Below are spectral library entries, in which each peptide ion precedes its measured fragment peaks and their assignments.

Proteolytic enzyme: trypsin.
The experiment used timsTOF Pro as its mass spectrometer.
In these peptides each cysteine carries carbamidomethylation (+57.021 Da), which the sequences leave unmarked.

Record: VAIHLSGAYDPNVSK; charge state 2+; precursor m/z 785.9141
1570.812 = 100 precursor
544.307 = 72 y5
1287.630 = 44 y12
1027.515 = 37 b10
1150.569 = 29 y11
534.339 = 28 b5
421.254 = 25 b4
750.430 = 22
950.455 = 21 y9
1038.487 = 16
1238.607 = 14 b12
1572.728 = 12
744.325 = 12
955.417 = 11
1037.497 = 11 y10
562.789 = 11 b11 2+
506.343 = 10 a5
353.181 = 10
822.397 = 9 y7
660.331 = 8 b13-H2O 2+
251.148 = 7 int IH
787.925 = 7
700.866 = 7 y13 2+
621.372 = 6 b6
777.400 = 6 precursor-NH3 2+
284.189 = 5
749.436 = 5 b8
638.301 = 5
737.386 = 5
394.260 = 5
1133.524 = 4
884.501 = 4
804.374 = 4 y7-H2O
613.293 = 4
1011.503 = 4
289.132 = 4
597.794 = 4
509.285 = 4
229.114 = 4
660.383 = 4 b7-H2O
428.326 = 4
769.346 = 4
598.201 = 4
759.855 = 4
559.257 = 4
435.267 = 4 int AIHL
607.787 = 4
1059.437 = 4
223.152 = 4
609.283 = 4
741.360 = 4
494.190 = 3
421.199 = 3
467.132 = 3
727.320 = 3
736.378 = 3 y14 2+
1069.500 = 3
284.197 = 3 b3
1010.509 = 3
1162.547 = 3
447.251 = 3 y4
706.286 = 3
593.375 = 3 a6
619.782 = 3
Chance of being right: 0.99

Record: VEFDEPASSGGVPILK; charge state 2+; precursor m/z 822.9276
1025.595 = 100 y11
470.333 = 42 y4
1645.737 = 34
1644.845 = 32 precursor
1416.732 = 26 y14
620.255 = 22 b5
592.255 = 16 a5
491.212 = 15 b4
770.471 = 14 y8
857.509 = 14 y9
1625.838 = 14
1154.636 = 13 y12
683.442 = 11 y7
392.144 = 11 int EFD
556.270 = 9
928.542 = 8 y10
773.395 = 8 y15 2+
602.242 = 7 b5-H2O
503.175 = 6
521.189 = 6 int EFDE
1269.662 = 5 y13
473.180 = 5
1430.675 = 5
1432.605 = 5
1007.591 = 4 y11-H2O
457.198 = 4
627.430 = 4
692.359 = 4
575.233 = 4
229.116 = 3 b2
589.286 = 3
376.183 = 3 b3
1529.771 = 3
298.139 = 3 int EPA
813.868 = 3
1020.510 = 3
1176.522 = 3
804.910 = 3
1136.632 = 3 y12-H2O
488.234 = 3
767.408 = 3
817.453 = 3
344.143 = 3
358.159 = 2
707.380 = 2
941.406 = 2
788.343 = 2 b7
1271.672 = 2
702.355 = 2
698.835 = 2
819.733 = 2
235.105 = 2
724.870 = 2
479.226 = 2
805.390 = 2
974.482 = 2
445.209 = 2
947.412 = 2
445.194 = 2
675.324 = 2
385.176 = 2
463.207 = 2
331.165 = 2
436.191 = 2
Chance of being right: 0.99